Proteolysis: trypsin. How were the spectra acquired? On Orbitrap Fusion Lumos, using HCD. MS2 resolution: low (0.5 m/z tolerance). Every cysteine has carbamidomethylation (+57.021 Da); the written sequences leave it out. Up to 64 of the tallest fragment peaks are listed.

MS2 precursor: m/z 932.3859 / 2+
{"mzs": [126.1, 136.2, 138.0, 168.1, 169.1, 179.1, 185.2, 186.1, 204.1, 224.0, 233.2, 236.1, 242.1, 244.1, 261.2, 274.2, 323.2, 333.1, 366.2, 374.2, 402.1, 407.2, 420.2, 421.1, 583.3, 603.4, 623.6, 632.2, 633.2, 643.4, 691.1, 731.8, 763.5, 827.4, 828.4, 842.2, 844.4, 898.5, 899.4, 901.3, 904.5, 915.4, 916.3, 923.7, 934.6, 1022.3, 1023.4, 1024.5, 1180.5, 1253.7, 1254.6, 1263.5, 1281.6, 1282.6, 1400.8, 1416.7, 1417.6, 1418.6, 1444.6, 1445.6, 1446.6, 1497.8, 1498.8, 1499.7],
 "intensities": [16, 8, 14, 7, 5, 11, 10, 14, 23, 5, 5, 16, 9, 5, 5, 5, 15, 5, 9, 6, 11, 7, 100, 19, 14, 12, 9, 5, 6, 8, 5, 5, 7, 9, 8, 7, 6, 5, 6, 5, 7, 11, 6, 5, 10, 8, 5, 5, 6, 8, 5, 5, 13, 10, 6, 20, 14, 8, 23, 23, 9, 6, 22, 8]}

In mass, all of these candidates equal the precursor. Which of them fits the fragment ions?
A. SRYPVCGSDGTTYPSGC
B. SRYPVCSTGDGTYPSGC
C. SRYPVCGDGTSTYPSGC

A

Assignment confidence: 99%
Labelled peaks: 136.2 immonium Y | 179.1 y1 | 236.1 y2 | 244.1 b2 | 323.2 y3 | 402.1 y4-18 | 407.2 b3 | 420.2 y4 | 421.1 y4 M+1 | 583.3 y5 | 603.4 b5 | 763.5 b6 | 842.2 y8 | 1022.3 b9 | 1023.4 b9 M+1 | 1180.5 b11 | 1253.7 a12 | 1263.5 b12-18 | 1281.6 b12 | 1282.6 b12 M+1 | 1416.7 a13 | 1444.6 b13 | 1445.6 b13 M+1